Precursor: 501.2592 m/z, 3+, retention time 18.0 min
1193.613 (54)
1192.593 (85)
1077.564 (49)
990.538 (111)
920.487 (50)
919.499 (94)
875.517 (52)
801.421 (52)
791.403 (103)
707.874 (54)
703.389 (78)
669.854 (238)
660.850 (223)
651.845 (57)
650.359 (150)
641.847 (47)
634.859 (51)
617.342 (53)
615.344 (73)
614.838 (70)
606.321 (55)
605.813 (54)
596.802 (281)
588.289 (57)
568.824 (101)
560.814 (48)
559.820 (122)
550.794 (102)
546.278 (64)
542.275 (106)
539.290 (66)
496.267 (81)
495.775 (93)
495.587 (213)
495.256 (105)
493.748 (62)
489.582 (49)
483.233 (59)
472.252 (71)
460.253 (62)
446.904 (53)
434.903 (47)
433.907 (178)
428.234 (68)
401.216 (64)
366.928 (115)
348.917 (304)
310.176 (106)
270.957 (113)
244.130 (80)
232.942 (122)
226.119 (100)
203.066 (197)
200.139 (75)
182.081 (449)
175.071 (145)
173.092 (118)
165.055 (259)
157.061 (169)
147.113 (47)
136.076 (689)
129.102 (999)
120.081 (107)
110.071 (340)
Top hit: SDAKKRDIYDKY - secure, 99%
Explained intensity: 46%; Bonds covered: 8 of 11; Protein: DnaJ homolog subfamily B member 6 (DNAJB6, O75190); Location: 57-68; Species: Homo sapiens
Peak labels:
* 136.076 = immonium Y
* 182.081 = y(1)
* 596.802 = b(10)²⁺
* 660.850 = b(11)²⁺
* 495.587 = parent-NH3³⁺
* 203.066 = b(2)
* 433.907 = y(10)³⁺
* 650.359 = y(10)²⁺
* 175.071 = a(2)
* 310.176 = y(2)
* 542.275 = y(8)-NH3²⁺
* 495.256 = parent-H2O³⁺
* 550.794 = y(8)²⁺
* 1192.593 = b(10)
* 244.130 = DK internal
* 200.139 = AK internal
* 615.344 = y(9)²⁺ isotope
* 472.252 = y(11)³⁺
* 614.838 = y(9)²⁺
* 539.290 = b(9)²⁺
* 401.216 = b(7)²⁺
* 651.845 = b(11)-H2O²⁺
* 588.289 = b(10)-NH3²⁺
* 606.321 = y(9)-NH3²⁺
* 707.874 = y(11)²⁺
* 801.421 = b(7)
* 1077.564 = b(9)
* 641.847 = y(10)-NH3²⁺

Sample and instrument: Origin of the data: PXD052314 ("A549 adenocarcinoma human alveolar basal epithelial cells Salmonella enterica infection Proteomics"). Species listed for the study: Escherichia coli and Homo sapiens. The study asks whether proteasome-derived peptides act as antimicrobial defense peptides and how proteasome composition changes during bacterial infection. A549 lung epithelial cells were infected with Salmonella enterica for 1 or 4 hours in triplicate and analysed by whole-cell shotgun proteomics, peptidomics of proteasome-derived peptides (MAPP) and proteasome pull-down proteomics. Sample conditions: strain: A549; material: cells. The spectra come from peptides that were not subjected to protease digestion. Spectra were recorded on Orbitrap Exploris 480 using HCD fragmentation.